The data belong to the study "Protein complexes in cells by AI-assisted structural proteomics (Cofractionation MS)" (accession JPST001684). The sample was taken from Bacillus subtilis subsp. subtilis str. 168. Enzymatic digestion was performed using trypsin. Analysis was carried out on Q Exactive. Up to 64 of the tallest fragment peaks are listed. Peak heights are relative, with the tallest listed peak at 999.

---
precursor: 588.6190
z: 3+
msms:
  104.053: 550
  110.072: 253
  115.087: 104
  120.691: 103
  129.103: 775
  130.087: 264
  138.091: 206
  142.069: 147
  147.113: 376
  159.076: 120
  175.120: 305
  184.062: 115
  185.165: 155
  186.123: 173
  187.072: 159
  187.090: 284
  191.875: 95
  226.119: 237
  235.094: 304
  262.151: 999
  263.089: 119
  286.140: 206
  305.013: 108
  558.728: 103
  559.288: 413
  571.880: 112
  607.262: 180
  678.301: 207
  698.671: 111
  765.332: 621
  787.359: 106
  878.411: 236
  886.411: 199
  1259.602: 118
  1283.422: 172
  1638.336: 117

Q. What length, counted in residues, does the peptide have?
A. It contains 16 residues.

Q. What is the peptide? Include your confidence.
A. MMNKPQGVLSATEDSR
Conf.: 0.99

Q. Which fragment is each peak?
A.
* 104.053 = M immonium
* 159.076 = int(SA)
* 175.120 = y1
* 226.119 = int(PQ)
* 235.094 = a2
* 262.151 = y2
* 263.089 = b2
* 607.262 = y5
* 678.301 = y6
* 765.332 = y7
* 787.359 = b7
* 878.411 = y8
* 886.411 = b8
* 1259.602 = y12

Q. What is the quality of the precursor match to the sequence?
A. m/z (calc) = 588.6187; error = +0.5 ppm.

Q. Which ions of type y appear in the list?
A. y1, y2, y5, y6, y7, y8 and y12.

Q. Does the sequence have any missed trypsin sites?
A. None were missed.

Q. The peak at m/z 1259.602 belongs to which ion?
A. Ion: y12. m/z: 1259.602. Corresponds to the last 12 residues (PQGVLSATEDSR), charge 1+.